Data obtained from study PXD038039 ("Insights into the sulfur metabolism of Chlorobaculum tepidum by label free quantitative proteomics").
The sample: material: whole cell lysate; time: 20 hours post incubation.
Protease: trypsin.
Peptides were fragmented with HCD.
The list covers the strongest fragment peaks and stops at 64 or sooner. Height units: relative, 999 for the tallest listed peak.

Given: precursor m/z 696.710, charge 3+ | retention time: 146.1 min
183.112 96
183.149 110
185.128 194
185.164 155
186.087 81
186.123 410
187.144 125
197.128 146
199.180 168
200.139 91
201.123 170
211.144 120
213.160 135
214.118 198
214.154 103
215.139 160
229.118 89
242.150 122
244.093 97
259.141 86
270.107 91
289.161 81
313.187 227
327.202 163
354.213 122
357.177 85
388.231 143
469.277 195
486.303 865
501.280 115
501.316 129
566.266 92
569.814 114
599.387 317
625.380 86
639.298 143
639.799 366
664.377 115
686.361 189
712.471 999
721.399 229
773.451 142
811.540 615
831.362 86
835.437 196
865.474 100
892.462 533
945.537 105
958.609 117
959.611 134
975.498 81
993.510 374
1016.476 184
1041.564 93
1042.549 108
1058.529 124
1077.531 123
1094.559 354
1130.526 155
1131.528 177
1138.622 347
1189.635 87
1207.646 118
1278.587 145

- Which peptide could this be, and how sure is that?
  KGPAFGQSQDNFVLIPITR
Confidence in the match: near certain
Lower-ranked matches: n/a

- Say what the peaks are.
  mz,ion
186.123,b2
259.141,y2-17
354.213,b4
469.277,y4-17
486.303,y4
501.280,b5
599.387,y5
639.298,b12^2
686.361,b7
712.471,y6
811.540,y7
958.609,y8
959.611,y8+i
1016.476,b10
1130.526,b11
1131.528,b11+i

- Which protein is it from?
  ABC transporter efflux protein (CT1351, Q8KCR2), residues 202 to 220.

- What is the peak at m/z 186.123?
  You are looking at b2 at m/z 186.123, which corresponds to the first 2 residues (KG), charge 1+.

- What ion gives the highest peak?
  Ion: y6. m/z: 712.471. Corresponds to the last 6 residues (LIPITR), charge 1+.

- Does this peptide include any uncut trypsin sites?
  No cut occurred after K1, so the count is 1.